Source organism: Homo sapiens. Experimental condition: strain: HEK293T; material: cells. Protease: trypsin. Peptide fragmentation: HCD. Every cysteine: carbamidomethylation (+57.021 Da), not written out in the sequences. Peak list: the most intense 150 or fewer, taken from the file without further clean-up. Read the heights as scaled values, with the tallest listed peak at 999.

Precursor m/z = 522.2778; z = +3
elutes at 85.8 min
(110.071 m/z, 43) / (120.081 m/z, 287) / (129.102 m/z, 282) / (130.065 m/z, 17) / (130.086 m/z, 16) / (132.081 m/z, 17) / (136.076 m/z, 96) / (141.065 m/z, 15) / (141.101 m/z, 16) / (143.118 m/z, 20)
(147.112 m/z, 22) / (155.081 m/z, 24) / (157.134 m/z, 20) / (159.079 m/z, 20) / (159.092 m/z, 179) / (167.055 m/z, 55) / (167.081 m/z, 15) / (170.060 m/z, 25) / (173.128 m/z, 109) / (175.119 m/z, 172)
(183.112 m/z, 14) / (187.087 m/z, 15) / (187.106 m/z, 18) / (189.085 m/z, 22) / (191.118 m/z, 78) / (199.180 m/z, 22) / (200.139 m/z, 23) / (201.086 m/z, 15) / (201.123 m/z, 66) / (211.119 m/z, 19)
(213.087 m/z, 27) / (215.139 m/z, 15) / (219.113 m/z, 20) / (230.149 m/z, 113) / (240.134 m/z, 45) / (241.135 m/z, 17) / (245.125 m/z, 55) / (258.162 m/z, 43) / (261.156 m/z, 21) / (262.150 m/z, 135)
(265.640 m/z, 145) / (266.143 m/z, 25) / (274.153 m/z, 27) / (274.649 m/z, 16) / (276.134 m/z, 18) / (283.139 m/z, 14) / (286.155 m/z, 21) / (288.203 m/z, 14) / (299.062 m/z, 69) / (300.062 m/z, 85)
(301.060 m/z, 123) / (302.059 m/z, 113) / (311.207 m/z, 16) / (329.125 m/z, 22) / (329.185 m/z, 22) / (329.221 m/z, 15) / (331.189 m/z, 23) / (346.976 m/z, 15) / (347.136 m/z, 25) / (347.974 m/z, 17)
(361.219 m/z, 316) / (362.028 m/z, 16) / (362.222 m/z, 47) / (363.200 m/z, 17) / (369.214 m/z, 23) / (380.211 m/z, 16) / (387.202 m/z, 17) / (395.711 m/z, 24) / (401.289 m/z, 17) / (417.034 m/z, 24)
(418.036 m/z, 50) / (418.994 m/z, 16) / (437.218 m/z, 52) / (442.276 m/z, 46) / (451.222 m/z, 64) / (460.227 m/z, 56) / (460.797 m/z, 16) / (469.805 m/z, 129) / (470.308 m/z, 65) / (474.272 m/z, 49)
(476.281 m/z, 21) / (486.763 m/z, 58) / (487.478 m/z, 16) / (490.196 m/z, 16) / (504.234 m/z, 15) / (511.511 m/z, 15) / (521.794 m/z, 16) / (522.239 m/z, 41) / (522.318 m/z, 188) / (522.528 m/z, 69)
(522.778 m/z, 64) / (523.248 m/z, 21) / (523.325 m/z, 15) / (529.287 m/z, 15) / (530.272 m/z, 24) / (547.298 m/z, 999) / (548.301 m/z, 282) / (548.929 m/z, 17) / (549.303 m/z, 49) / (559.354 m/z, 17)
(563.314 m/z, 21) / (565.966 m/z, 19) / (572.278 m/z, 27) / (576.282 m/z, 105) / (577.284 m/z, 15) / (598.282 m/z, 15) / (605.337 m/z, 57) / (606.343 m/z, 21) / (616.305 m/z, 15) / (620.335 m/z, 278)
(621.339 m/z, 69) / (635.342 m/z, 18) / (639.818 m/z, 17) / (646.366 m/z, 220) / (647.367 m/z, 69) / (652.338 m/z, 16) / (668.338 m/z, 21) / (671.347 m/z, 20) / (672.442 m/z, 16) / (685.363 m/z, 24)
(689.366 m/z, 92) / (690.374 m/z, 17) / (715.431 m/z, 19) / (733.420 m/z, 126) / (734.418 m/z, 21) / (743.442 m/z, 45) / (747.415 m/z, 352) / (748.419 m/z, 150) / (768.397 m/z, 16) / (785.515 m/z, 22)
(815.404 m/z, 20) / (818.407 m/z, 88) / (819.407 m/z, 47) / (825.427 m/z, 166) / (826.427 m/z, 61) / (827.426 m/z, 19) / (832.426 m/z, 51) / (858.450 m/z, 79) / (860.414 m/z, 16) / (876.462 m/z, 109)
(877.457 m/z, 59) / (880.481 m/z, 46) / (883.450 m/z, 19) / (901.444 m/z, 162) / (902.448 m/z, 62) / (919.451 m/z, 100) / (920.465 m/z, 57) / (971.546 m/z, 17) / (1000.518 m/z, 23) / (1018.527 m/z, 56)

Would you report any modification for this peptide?
No, nothing to report.

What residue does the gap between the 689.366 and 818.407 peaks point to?
The separation is 129.041, consistent with glutamate (E) at residue mass 129.043.

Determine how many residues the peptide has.
A total of 13 residues.

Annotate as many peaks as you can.
175.119 y1+, 262.150 y2+, 361.219 y3+, 547.298 y4+, 274.153 y4++, 646.366 y5+, 747.415 y6+, 876.462 y7+, 668.338 y11++, 230.149 b2+, 329.221 b3+, 576.282 b5+, 689.366 b6+, 818.407 b7+, 919.451 b8+, 460.227 b8++, 1018.527 b9+, 652.338 b11++, 245.125 y2-NH3+, 529.287 y4-H2O+, 530.272 y4-NH3+, 265.640 y4-NH3++, 858.450 y7-H2O+, 486.763 y8-NH3++, 311.207 b3-H2O+, 671.347 b6-H2O+, 901.444 b8-H2O+, 451.222 b8-H2O++, 1000.518 b9-H2O+, 173.128 internal TV-CO, 183.112 internal TV-H2O, 187.106 internal VS, 201.123 internal TV, 258.162 internal VW-CO, 286.155 internal VW, 329.125 internal VSC-H2O, 347.136 internal VSC, 387.202 internal TVW, 490.196 internal SCLE, 159.092 imm W, 266.143 y4-NH3++ isotope, 362.222 y3+ isotope, 548.301 y4+ isotope, 549.303 y4+ 2nd isotope, 577.284 b5+ isotope, 647.367 y5+ isotope, 690.374 b6+ isotope, 748.419 y6+ isotope, 819.407 b7+ isotope, 902.448 b8-H2O+ isotope

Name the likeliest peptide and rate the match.
TKVSCLETVWVSR (98%)

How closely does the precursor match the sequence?
Since the calculated m/z is 522.2766, the error works out to +2.3 ppm.